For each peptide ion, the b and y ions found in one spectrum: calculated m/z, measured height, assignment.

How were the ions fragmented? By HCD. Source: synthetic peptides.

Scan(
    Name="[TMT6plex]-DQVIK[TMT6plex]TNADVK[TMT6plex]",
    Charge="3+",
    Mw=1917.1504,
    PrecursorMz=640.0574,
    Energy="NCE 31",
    peakList=[(787.488,25.0,"y10²⁺"),(722.414,100.0,"b9²⁺"),(629.382,25.0,"b7²⁺"),(521.837,25.0,"b5²⁺"),(475.344,50.0,"y2")]
)

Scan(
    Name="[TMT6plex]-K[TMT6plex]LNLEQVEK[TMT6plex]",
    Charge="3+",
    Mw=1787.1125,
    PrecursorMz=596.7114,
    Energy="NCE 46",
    peakList=[(1184.740,5.0,"b6"),(1088.615,3.0,"y7"),(1056.682,9.0,"b5"),(974.572,4.0,"y6"),(927.639,8.0,"b4"),(861.488,10.0,"y5"),(814.555,23.0,"b3"),(732.445,14.0,"y4"),(700.512,5.0,"b2"),(604.387,30.0,"y3"),(592.874,22.0,"b6²⁺"),(587.428,26.0,"b1"),(528.845,41.0,"b5²⁺"),(505.318,42.0,"y2"),(464.323,12.0,"b4²⁺"),(407.781,100.0,"b3²⁺"),(376.276,57.0,"y1"),(350.760,19.0,"b2²⁺"),(294.218,27.0,"b1²⁺")]
)

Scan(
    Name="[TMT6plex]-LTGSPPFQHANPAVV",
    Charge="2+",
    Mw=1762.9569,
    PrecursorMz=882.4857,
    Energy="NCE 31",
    peakList=[(1421.717,1.0,"y14"),(1379.727,8.0,"b11"),(1265.684,7.0,"b10"),(1194.647,8.0,"b9"),(1176.616,4.0,"y11"),(1057.588,35.0,"b8"),(929.529,11.0,"b7"),(823.946,18.0,"b14²⁺"),(774.412,34.0,"b13²⁺"),(738.893,15.0,"b12²⁺"),(707.383,7.0,"y7"),(690.367,100.0,"b11²⁺"),(685.408,2.0,"b5"),(633.346,50.0,"b10²⁺"),(597.827,47.0,"b9²⁺"),(588.812,3.0,"y11²⁺"),(588.355,36.0,"b4"),(501.323,5.0,"b3"),(499.287,3.0,"y5"),(444.302,4.0,"b2"),(385.245,14.0,"y4"),(343.254,9.0,"b1"),(217.155,4.0,"y2")]
)

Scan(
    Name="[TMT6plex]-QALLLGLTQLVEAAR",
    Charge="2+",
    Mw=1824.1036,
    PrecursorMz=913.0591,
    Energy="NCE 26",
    peakList=[(1650.999,14.0,"b14"),(1508.925,11.0,"b12"),(1467.889,43.0,"y14"),(1396.852,26.0,"y13"),(1379.882,12.0,"b11"),(1283.768,39.0,"y12"),(1170.684,59.0,"y11"),(1057.600,100.0,"y10"),(1039.671,12.0,"b8"),(1000.579,11.0,"y9"),(938.624,22.0,"b7"),(887.495,20.0,"y8"),(825.540,15.0,"b6"),(786.447,10.0,"y7"),(768.518,90.0,"b5"),(655.434,74.0,"b4"),(545.304,10.0,"y5"),(542.350,54.0,"b3"),(446.236,16.0,"y4"),(429.266,35.0,"b2"),(358.229,61.0,"b1"),(317.193,22.0,"y3"),(175.119,26.0,"y1")]
)